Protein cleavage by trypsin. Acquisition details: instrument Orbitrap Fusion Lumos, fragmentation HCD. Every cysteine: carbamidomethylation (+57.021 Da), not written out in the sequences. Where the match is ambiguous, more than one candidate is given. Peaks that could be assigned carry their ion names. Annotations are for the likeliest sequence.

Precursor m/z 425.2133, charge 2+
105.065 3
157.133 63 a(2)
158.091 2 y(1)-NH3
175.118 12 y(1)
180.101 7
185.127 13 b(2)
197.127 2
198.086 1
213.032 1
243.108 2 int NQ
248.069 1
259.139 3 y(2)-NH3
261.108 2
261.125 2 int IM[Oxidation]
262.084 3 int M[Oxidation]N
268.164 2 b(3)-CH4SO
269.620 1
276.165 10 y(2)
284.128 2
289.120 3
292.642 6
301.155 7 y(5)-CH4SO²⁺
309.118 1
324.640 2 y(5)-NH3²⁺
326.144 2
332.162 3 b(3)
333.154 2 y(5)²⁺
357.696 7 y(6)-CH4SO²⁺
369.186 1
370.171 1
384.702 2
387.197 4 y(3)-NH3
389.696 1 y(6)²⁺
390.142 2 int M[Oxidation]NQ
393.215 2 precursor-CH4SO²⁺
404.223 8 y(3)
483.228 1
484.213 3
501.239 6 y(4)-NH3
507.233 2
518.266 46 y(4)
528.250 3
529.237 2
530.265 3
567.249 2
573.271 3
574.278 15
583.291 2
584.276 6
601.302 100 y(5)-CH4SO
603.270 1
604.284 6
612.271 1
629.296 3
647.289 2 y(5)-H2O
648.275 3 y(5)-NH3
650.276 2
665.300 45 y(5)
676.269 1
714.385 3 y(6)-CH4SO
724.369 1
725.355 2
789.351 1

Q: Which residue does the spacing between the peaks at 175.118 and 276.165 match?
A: The spacing comes out at 101.047. That corresponds to threonine (T), residue mass 101.048.

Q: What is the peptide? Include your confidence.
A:
#1 AIM[Oxidation]NQTR - confident

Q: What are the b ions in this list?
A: b2 and b3.